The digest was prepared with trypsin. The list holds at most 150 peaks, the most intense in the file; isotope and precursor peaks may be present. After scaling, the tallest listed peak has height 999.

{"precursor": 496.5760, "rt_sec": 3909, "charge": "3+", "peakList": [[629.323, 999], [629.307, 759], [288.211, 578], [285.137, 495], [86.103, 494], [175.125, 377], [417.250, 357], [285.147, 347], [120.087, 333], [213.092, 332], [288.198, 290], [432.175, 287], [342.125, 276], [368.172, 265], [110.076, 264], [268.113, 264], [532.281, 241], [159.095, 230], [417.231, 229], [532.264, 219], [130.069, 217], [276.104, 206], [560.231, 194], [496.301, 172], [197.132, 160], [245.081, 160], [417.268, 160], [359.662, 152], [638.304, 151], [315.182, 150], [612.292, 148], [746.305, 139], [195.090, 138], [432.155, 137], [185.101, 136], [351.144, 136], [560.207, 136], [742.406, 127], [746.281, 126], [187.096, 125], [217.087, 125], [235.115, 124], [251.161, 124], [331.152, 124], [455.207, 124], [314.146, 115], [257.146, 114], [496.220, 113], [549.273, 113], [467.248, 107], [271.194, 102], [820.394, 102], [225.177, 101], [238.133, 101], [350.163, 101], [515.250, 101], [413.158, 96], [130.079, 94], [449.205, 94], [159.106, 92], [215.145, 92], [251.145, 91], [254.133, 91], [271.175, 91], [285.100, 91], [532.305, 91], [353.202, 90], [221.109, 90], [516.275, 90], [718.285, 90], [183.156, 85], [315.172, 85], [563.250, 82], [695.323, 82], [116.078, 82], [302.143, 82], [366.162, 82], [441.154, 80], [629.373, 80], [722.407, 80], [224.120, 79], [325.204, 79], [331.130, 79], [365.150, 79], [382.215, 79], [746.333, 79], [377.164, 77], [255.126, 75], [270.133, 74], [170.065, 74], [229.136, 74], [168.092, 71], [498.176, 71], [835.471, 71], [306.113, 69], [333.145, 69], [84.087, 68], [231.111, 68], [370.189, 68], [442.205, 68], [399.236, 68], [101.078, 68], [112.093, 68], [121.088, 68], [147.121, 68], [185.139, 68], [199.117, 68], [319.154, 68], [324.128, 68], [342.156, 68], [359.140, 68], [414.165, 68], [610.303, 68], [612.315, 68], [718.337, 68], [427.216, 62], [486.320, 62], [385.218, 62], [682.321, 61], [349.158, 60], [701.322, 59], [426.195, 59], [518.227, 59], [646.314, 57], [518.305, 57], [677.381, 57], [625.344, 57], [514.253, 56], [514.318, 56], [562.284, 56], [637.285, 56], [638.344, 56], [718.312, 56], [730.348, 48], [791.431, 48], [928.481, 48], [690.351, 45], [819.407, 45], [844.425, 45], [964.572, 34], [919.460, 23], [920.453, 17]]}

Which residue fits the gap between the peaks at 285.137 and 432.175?
Observed 147.038, residue mass 147.035, matched to methionine (M) with oxidation.

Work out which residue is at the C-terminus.
That is arginine (R).

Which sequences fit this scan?
1. FHM(+15.99)QWLPDELR | confident, 99%

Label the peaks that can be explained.
159.095 is immonium W; 175.125 is y1; 257.146 is a2; 271.175 is y2-NH3; 285.137 is b2; 288.198 is y2; 315.172 is y5++; 365.150 is b5-NH3++; 368.172 is b3-CH4SO; 399.236 is y3-H2O; 413.158 is internal HM(+15.99)Q; 417.250 is y3; 432.175 is b3; 514.253 is y4-H2O; 515.250 is y4-NH3; 532.281 is y4; 560.231 is b4; 612.292 is y5-NH3; 629.323 is y5; 682.321 is b5-CH4SO; 718.312 is a5; 742.406 is y6; 746.305 is b5; 928.481 is y7

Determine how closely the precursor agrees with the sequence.
A theoretical m/z of 496.5748 puts the error at +2.3 ppm.

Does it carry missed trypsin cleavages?
Zero.